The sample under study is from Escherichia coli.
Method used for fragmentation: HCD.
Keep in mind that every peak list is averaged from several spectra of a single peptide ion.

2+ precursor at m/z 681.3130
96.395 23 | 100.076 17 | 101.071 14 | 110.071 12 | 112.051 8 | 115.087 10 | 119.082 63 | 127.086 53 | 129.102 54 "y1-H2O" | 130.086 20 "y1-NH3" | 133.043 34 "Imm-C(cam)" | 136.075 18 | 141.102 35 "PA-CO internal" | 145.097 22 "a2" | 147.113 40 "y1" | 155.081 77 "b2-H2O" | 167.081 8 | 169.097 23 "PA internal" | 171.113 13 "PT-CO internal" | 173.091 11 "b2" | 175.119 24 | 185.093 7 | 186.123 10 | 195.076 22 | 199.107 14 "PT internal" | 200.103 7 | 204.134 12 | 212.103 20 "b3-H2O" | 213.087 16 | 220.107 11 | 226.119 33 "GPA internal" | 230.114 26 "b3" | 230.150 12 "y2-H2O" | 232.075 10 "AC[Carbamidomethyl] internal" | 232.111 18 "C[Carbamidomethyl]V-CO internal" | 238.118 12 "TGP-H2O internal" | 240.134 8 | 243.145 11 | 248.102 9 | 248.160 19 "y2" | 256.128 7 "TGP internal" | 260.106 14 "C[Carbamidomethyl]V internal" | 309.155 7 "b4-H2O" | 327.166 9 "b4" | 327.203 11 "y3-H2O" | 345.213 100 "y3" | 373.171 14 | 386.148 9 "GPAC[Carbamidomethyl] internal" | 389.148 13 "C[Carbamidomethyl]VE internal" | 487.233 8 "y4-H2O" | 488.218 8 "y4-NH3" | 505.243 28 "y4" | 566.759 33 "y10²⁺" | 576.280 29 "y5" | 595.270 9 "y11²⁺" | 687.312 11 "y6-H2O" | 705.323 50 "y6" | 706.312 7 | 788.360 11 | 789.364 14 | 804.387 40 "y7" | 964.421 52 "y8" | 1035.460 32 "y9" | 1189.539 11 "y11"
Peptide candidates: {"ATGPAC[Carbamidomethyl]VEAC[Carbamidomethyl]PTK": "99%"}
PTMs: carbamidomethylation on C6 and carbamidomethylation on C10; Formula: C55H92N16O20S2; Share of listed intensity explained: 71%; Bonds covered: 11 of 12